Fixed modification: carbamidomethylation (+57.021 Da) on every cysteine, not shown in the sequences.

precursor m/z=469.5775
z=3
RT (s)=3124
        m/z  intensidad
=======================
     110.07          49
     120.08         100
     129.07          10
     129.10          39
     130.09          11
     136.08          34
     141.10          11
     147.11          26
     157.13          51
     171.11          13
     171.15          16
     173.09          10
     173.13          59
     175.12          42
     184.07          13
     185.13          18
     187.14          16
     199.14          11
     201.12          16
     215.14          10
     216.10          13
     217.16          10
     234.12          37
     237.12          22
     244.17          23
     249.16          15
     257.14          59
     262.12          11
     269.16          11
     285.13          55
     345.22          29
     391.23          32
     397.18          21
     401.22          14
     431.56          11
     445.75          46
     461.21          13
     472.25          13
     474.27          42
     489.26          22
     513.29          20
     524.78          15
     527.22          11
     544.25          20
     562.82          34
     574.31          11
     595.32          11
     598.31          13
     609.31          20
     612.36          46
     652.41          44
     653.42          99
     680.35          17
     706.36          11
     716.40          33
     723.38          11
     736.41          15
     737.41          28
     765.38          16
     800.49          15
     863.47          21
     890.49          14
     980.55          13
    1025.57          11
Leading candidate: PGGGQFFK(+114.04)EGIR (confidence 99%)
Theoretical neutral mass: 1405.7102 Da
Intensity explained: 21%
Backbone bonds with an ion: 7 of 11
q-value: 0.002
Protein: Uncharacterized protein (A0A0F7SNP1)
Annotation:
- 120.08: imm. F
- 175.12: y1
- 474.27: y4
- 716.40: y5
- 345.22: y3
- 397.18: b5
- 863.47: y6
- 544.25: b6
- 598.31: y9^2
- 527.22: b6-17

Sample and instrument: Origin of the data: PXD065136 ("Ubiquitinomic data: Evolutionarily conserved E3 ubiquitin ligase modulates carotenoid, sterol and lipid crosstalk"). Material from Phaffia rhodozyma was analysed. Recorded for this sample: strain: CBS 6938; genotype: wild type; material: cells; time: 12 h culture; extract: K-ε-GG ubiquitin remnant peptide enrichment. Proteins were digested with trypsin. Mass spectrometer: Q Exactive HF-X. Fragmentation method: HCD.